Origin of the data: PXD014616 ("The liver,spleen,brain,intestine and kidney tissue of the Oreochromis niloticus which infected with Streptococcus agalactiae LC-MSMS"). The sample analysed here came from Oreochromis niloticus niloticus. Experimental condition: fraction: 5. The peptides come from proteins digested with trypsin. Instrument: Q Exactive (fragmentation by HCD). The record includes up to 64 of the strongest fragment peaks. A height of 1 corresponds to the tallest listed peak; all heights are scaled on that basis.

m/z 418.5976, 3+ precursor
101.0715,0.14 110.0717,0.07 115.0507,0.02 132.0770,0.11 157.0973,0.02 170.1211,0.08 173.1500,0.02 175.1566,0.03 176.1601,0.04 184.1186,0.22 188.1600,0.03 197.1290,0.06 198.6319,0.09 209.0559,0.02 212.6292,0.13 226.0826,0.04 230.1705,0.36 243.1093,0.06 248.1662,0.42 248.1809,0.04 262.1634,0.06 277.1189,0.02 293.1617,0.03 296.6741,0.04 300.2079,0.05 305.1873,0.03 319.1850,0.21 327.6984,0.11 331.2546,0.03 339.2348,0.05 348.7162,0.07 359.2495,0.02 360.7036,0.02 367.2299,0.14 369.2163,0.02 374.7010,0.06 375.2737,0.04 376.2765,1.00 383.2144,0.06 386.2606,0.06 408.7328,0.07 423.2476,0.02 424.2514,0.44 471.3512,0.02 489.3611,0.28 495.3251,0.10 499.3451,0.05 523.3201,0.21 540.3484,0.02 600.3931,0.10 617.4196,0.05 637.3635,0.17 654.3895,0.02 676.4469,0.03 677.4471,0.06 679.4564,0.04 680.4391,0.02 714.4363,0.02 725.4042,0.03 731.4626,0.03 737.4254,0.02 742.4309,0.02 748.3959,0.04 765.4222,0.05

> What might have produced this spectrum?
[TMT6plex]-HGVNQIK[TMT6plex]
Match confidence: almost certain

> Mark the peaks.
{"376.2765": "y1", "424.2514": "b2", "230.1705": "intact tag", "489.3611": "y2", "184.1186": "b1²⁺", "319.1850": "b4²⁺", "523.3201": "b3", "637.3635": "b4", "367.2299": "b1", "101.0715": "imm Q", "212.6292": "b2²⁺", "600.3931": "y3-NH3", "495.3251": "a3", "110.0717": "imm H", "374.7010": "b5-NH3²⁺", "383.2144": "b5²⁺", "262.1634": "b3²⁺", "243.1093": "NQ internal", "339.2348": "a1", "617.4196": "y3", "765.4222": "b5", "748.3959": "b5-NH3", "731.4626": "y4", "359.2495": "y1-NH3", "157.0973": "GV internal", "714.4363": "y4-NH3", "737.4254": "a5", "471.3512": "y2-H2O"}

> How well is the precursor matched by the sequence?
The m/z calculates to 418.5959, so the error is +4.2 ppm.

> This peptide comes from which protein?
Ribosomal protein L15 (RPL15, I3JVR4), residues 87 to 93.